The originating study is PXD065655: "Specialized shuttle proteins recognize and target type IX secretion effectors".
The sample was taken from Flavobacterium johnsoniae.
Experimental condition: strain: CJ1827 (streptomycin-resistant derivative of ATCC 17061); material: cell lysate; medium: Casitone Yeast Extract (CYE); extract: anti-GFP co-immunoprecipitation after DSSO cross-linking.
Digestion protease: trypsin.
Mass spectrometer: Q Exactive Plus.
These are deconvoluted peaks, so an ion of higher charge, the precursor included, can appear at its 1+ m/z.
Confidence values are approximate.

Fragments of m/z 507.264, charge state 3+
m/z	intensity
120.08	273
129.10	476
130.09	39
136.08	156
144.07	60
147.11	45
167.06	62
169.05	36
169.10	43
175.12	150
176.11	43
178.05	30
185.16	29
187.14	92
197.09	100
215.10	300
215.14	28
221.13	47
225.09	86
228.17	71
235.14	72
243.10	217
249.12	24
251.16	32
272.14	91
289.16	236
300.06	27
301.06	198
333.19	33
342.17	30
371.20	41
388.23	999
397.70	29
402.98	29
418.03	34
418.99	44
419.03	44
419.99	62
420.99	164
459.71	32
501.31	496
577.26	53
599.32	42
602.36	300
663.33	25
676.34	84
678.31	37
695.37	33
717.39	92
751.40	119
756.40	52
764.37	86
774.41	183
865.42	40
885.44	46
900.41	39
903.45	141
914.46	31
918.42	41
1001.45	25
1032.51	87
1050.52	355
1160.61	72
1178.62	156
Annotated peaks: 169.10 -> b2-H2O, 175.12 -> y1, 602.36 -> y5, 717.39 -> y6, 900.41 -> b8-H2O, 918.42 -> b8, 1032.51 -> y8
Sequence: VSLTSWEDVAKER
Probability: 0.90
PTMs: none | Chemical formula: C66H106N18O23 | Monoisotopic mass: 1518.7678 Da | Matched intensity: 10% | Bond coverage: 4 of 12 | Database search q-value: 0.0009 | Protein: DNA ligase (ATP) (SAMN05444388_101150, A0A1M5FX26) | Neutral mass: 1518.770 Da | Residues the ladder does not order: V1-S5, W6-E7, V9-E12